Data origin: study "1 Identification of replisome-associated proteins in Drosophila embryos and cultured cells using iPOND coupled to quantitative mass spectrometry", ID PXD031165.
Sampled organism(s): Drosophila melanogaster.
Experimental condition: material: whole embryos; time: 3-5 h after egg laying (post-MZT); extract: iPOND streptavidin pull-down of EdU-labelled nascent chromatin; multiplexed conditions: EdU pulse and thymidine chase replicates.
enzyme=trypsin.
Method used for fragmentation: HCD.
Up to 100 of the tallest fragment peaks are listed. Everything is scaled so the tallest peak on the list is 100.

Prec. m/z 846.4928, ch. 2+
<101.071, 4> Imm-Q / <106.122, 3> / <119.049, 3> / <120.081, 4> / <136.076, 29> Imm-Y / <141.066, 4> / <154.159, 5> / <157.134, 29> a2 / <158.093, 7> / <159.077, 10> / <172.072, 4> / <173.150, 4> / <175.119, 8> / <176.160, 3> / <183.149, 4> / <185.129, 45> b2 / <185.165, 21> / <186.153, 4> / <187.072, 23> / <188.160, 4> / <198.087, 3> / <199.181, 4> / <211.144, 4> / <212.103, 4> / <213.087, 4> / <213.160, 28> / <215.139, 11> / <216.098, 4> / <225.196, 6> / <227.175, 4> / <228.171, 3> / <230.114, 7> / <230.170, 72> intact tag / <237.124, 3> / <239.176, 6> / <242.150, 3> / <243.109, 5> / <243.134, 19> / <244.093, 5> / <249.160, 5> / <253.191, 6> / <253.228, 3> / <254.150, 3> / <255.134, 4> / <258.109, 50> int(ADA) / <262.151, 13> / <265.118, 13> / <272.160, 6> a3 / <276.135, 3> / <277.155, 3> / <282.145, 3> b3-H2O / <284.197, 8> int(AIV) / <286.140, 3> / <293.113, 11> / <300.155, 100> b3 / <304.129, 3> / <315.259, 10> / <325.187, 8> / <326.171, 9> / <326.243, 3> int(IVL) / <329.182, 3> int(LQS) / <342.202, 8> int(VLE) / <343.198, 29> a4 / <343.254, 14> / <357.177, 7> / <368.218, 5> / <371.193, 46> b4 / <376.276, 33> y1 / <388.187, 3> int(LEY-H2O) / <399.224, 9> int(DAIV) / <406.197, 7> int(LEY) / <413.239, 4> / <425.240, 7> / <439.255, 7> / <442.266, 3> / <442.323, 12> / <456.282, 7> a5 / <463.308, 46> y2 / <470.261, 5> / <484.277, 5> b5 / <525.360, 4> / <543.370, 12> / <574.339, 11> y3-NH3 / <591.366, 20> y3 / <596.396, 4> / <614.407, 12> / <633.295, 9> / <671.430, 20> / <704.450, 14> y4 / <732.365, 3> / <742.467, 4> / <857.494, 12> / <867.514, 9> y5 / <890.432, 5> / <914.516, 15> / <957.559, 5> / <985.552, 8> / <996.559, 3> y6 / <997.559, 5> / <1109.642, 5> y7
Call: IADAIVLEYLQSK(+229.16) 0.99
Mods: a TMT 6/10/11-plex tag on K13
Formula: C75[13C]4H131N16[15N]O23
Calculated monoisotopic mass: 1690.9708 Da
Precursor mass error: +0.1 ppm
Bonds covered: 11 of 12
Protein: Nopp140, isoform E (Nopp140, M9PFZ1)
Precursor neutral mass: 1690.971 Da